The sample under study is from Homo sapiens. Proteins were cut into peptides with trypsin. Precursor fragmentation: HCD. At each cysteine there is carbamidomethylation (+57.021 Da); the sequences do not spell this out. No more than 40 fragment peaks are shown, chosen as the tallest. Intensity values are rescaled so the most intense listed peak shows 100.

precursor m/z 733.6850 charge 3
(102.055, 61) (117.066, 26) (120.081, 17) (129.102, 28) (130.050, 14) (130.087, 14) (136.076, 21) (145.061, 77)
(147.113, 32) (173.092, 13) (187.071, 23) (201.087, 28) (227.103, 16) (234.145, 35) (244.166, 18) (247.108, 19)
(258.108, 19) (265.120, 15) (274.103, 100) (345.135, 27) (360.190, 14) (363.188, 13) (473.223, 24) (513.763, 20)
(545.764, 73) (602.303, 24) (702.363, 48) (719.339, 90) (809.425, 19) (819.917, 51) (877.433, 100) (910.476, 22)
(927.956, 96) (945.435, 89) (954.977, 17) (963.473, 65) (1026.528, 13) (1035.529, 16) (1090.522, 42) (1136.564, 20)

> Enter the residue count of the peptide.
The peptide is 21 residues long.

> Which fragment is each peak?
147.11 → y1
234.15 → y2
363.19 → y3
719.34 → y6
945.44 → y8
473.22 → y8²⁺
819.92 → y15²⁺
877.43 → y16²⁺
927.96 → y17²⁺
963.47 → y18²⁺
145.06 → b2
274.10 → b3
129.10 → y1-H2O
130.09 → y1-NH3
173.09 → y3-H2O²⁺
117.07 → a2
187.07 → int GE
201.09 → int EA
227.10 → int PE
258.11 → int QE
102.06 → immonium E

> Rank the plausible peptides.
SGEATDGARPQALPEPMQESK 0.99

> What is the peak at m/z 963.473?
m/z 963.473, ion y18²⁺, the last 18 residues (ATDGARPQALPEPMQESK), charge 2+.